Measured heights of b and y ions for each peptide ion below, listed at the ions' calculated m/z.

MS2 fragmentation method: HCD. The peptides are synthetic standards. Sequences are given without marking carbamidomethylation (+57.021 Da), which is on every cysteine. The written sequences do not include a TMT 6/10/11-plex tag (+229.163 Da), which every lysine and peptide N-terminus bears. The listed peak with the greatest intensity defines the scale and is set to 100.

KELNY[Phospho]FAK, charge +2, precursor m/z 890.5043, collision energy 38
376.2757 100 y1
447.3128 41 y2
472.3025 10 b4++
587.4281 75 b1
593.8173 11 b5++
594.3813 24 y3
667.3515 9 b6++
702.8701 6 b7++
716.4707 59 b2
829.5547 27 b3
837.4109 13 y4
943.5977 38 b4
951.4539 19 y5
1064.5380 19 y6
1186.6273 16 b5
1193.5806 10 y7
1333.6958 13 b6
1404.7329 15 b7

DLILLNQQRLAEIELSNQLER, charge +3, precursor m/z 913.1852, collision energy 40
175.1190 82 y1
304.1616 15 y2
345.1971 93 b1
417.2456 10 y3
458.2812 73 b2
545.3042 8 y4
571.3653 100 b3
659.3471 10 y5
662.4009 17 b9++
684.4493 99 b4
718.9430 7 b10++
746.3792 17 y6
754.4615 14 b11++
785.9310 4 y13++
797.5334 44 b5
818.9828 62 b12++
849.9603 3 y14++
859.4632 35 y7
875.5248 25 b13++
911.5764 21 b6
940.0461 58 b14++
971.0110 9 y16++
988.5058 28 y8
996.5882 13 b15++
1027.5531 12 y17++
1039.6349 12 b7
1040.1042 8 b16++
1084.0951 21 y18++
1097.1256 12 b17++
1101.5898 39 y9
1140.6372 15 y19++
1161.1549 6 b18++
1167.6935 7 b8
1197.1792 36 y20++
1230.6324 25 y10
1282.2183 10 b20++
1301.6696 37 y11
1323.7946 1 b9
1414.7537 27 y12
1507.9158 2 b11
1636.9584 2 b12

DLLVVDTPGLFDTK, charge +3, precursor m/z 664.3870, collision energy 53
345.1971 79 b1
376.2757 19 y1
458.2812 87 b2
477.3234 33 y2
571.3653 100 b3
592.3503 13 y3
670.4337 40 b4
739.4188 6 y4
769.5021 5 b5
852.5028 1 y5
884.5291 12 b6
909.5243 1 y6

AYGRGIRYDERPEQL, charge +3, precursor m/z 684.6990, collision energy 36
132.1019 2 y1
260.1605 3 y2
301.2073 5 b1
339.2003 3 b4++
464.2707 2 b2
486.2558 7 y4
502.3036 7 b7++
521.2921 3 b3
583.8352 5 b8++
641.3487 100 b9++
642.3569 15 y5
688.3519 5 y11++
705.8700 5 b10++
766.4024 2 y12++
771.3995 41 y6
783.9205 3 b11++
886.4265 3 y7
1049.4899 3 y8

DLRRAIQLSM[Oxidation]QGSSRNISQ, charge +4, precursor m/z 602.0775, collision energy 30
147.0764 52 y1
234.1084 40 y2
345.1971 100 b1
361.5592 4 b7+++
399.2539 5 b8+++
424.7147 1 y8++
428.2646 21 b9+++
477.2764 30 b10+++
477.8059 2 b6++
488.7440 2 y9++
519.9626 42 b11+++
538.9698 31 b12+++
541.8352 9 b7++
567.9804 11 b13+++
617.3365 4 y5
641.8933 16 b9++
649.0248 3 b15+++
687.0391 38 b16+++
687.7042 88 y18+++
704.3686 18 y6
715.4110 61 b10++
724.7338 43 b17+++
753.7445 46 b18+++
791.4006 18 y7
807.9510 2 b12++
848.4221 28 y8
976.4807 9 y9